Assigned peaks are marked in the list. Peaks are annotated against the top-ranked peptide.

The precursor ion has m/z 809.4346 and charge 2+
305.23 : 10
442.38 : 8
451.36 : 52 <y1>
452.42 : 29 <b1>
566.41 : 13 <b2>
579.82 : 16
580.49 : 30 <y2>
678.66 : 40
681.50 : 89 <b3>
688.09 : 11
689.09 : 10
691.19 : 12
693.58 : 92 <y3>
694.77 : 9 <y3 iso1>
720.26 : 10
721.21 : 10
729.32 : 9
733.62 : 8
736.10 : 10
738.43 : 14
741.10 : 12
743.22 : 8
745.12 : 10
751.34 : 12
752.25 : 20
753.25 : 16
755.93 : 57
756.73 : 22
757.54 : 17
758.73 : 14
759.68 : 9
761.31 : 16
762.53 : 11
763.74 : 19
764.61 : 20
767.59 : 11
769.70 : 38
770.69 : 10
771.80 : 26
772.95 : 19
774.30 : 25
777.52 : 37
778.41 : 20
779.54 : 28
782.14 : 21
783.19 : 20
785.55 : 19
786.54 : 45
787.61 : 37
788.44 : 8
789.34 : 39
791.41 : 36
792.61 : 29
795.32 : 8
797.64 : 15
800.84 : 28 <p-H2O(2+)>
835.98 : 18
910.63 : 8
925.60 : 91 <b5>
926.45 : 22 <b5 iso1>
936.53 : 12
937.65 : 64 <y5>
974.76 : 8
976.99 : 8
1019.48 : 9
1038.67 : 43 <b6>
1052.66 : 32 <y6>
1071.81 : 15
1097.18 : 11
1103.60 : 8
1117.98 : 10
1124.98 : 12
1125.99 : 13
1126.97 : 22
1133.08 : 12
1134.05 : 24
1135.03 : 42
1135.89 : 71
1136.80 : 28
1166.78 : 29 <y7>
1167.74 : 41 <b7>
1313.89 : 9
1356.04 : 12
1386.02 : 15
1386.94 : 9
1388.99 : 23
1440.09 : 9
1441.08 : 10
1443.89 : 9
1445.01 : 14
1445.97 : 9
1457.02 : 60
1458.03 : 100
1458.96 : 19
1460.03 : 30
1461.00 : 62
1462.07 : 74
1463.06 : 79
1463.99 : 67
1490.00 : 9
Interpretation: [TMTpro]-FNDEDIEK[TMTpro]
Estimated confidence: very likely
Monoisotopic mass: 1616.8543 Da
Precursor mass error: +0.2 ppm
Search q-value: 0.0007
Taxon: Homo sapiens

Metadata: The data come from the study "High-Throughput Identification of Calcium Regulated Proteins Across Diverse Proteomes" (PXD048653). Sample from Homo sapiens. The sample: strain: HEK293T; material: cell lysate, soluble fraction after heating; treatment: thermal gradient 42-62 °C (PISA). Proteolysis was carried out with trypsin. Which instrument and fragmentation? Orbitrap Eclipse and CID. Fragment masses are of low resolution, good to about 0.5 m/z.